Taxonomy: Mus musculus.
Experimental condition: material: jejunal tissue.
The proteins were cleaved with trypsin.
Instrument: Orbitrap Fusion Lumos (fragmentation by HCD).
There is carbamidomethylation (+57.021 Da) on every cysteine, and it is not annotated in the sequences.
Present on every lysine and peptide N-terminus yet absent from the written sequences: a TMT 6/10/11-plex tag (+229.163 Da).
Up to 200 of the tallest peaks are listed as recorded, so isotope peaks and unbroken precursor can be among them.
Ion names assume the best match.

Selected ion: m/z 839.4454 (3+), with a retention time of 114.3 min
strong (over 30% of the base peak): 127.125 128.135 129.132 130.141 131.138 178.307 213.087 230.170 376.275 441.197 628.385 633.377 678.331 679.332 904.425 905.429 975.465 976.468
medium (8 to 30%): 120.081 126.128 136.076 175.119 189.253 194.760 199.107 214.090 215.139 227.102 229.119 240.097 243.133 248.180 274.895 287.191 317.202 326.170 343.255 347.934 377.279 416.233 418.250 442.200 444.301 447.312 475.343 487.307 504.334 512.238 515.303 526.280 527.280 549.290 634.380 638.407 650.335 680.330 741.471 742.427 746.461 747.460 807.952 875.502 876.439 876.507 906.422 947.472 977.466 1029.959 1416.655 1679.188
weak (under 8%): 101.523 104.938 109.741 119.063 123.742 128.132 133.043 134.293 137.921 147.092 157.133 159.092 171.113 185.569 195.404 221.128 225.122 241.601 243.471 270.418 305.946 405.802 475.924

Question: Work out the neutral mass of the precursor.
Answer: Applying (m/z − 1.00728) × 3 yields 2515.314 Da.

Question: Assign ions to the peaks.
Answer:
- 230.170: tag ion
- 678.331: b4
- 376.275: y1
- 441.197: internal-PDLD
- 904.425: b6
- 905.429: b6 13C
- 975.465: b7
- 128.135: reporter ion
- 633.377: y3
- 679.332: b4 13C
- 131.138: reporter ion
- 127.125: reporter ion
- 129.132: reporter ion
- 130.141: reporter ion
- 746.461: y4
- 504.334: y2
- 634.380: y3 13C
- 126.128: reporter ion
- 418.250: b2
- 549.290: b3
- 487.307: y2-17
- 650.335: a4
- 442.200: internal-PDLD 13C
- 947.472: a7
- 747.460: y4 13C
- 377.279: y1 13C
- 875.502: y5
- 317.202: b1
- 680.330: b4 13C2
- 326.170: internal-PDL
- 128.132: reporter ion

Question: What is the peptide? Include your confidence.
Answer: STMEPEAPDLDLIEIEQK
Chance of being right: 99%
Close rivals: none found